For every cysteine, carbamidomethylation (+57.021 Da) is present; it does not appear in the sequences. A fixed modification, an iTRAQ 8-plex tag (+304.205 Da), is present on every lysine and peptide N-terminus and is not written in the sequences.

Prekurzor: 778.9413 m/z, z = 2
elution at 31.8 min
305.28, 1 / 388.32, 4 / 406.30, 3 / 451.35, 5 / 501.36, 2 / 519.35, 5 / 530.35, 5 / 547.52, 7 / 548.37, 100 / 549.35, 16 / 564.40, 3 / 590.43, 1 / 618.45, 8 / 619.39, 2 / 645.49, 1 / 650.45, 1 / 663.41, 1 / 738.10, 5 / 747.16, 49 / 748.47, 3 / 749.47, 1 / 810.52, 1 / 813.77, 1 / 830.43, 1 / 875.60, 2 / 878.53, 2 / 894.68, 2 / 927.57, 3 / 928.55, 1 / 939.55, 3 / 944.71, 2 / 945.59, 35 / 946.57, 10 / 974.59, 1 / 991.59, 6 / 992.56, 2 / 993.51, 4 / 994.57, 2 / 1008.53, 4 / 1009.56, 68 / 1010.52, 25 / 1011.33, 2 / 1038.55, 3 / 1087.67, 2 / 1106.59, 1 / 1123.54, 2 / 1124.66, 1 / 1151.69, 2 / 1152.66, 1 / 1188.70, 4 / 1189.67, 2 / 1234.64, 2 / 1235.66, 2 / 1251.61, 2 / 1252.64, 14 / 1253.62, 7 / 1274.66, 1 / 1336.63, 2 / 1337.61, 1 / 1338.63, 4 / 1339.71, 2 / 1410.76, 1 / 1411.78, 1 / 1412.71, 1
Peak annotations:
406.30 → b(1)
451.35 → y(1)
501.36 → b(2)-H2O
519.35 → b(2)
530.35 → y(2)-H2O
548.37 → y(2)
549.35 → y(2) iso1
618.45 → b(3)
619.39 → b(3) iso1
663.41 → y(3)
939.55 → y(5)
991.59 → b(6)-H2O
992.56 → b(6)-H2O iso1
1009.56 → b(6)
1010.52 → b(6) iso1
1038.55 → y(6)
1106.59 → b(7)
Putative peptide: TLVEM[Oxidation]DPK 99%
Modified residues: oxidation on M5
Formula: C54[13C]14H117N15[15N]2O21S
Calculated mass: 1555.8741 Da
Matched intensity: 55%
Cleavages seen: 6 of 7
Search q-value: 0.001
Protein: Kelch domain containing 4 (Klhdc4, D3ZU48)
Location: 565-572
Precursor neutral mass: 1555.868 Da
Order not shown by the fragments: E4-M5

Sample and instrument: Sample: Rattus rattus. Experimental condition: material: INS-1E insulinoma cells; strain: INS-1E. Proteolytic enzyme: trypsin. The instrument was LTQ Orbitrap Velos, and the fragmentation method was CID. Expect fragment mass errors of up to 0.5 m/z.